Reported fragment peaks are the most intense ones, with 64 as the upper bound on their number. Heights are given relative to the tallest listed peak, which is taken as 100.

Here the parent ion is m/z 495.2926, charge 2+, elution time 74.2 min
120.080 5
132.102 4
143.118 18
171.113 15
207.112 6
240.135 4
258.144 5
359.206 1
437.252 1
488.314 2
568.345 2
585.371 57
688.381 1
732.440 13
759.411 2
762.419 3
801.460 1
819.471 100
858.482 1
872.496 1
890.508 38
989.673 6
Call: VASFPRTVL (99%)
Mods: none
Chemical formula: C46H76N12O12
From protein: DNA replication ATP-dependent helicase/nuclease DNA2 (DNA2, P51530)
Position in protein: 31-39
Species: Homo sapiens
Peak identities: 120.080 (imm. F), 132.102 (y_1+), 143.118 (a_2+), 171.113 (b_2+), 240.135 (b_3-H2O+), 258.144 (b_3+), 488.314 (y_4+), 568.345 (y_5-NH3+), 585.371 (y_5+), 732.440 (y_6+), 759.411 (b_7+), 801.460 (y_7-H2O+), 819.471 (y_7+), 858.482 (b_8+), 872.496 (y_8-H2O+), 890.508 (y_8+)

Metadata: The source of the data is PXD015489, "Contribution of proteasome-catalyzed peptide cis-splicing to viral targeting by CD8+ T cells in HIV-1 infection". This one is from Homo sapiens. Recorded for this sample: strain: CD4.221 HLA-C*03:03 transfectant; material: B cell line cells; treatment: HIV-1 NL4-3 infection; extract: HLA class I-bound peptides (W6/32 immunoprecipitation). Enzyme: none (no digestion step). Measured on Orbitrap Fusion Lumos.